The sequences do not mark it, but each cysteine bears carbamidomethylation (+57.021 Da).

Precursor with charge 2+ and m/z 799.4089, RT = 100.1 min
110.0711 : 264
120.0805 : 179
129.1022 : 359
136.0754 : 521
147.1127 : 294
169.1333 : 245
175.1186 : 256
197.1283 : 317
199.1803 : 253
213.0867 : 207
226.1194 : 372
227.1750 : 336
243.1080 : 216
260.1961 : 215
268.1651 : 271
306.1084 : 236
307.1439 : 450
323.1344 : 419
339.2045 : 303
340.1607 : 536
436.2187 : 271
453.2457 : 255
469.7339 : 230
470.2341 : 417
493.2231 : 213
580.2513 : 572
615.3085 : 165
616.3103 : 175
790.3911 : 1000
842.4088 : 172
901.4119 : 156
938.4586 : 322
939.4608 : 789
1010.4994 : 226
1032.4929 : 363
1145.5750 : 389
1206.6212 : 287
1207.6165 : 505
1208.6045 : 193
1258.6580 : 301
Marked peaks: 790.39 [y6+] | 580.25 [y4+] | 340.16 [b3+] | 307.14 [y2+] | 323.13 [b3-NH3+] | 1145.58 [y9+] | 1032.49 [y8+] | 129.10 [y1-H2O+] | 339.20 [int. PQL] | 1258.66 [y10+] | 147.11 [y1+] | 436.22 [b4-NH3+] | 453.25 [b4+] | 493.22 [y3+]
Proposed peptide: NPQLLNQPISWCK
Est. probability: 0.99
Lower-ranked matches: none found
Modifications: only the fixed ones
Chemical formula: C71H112N20O20S
Error: -3.1 ppm
Protein match: DNA polymerase alpha catalytic subunit (Pola1, P33609)
Position in protein: 507-519
Species: Mus musculus
Neutral mass: 1596.803 Da
Residues the ladder does not order: N1-Q3, N6-Q7, P8-I9

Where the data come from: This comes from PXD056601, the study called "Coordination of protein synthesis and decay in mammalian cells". Taxonomy: Mus musculus. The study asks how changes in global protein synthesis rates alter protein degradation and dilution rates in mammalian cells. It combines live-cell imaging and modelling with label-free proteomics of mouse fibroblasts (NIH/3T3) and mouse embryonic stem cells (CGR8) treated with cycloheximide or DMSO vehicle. Digestion enzyme: trypsin. These are HCD spectra acquired on Orbitrap Exploris 480.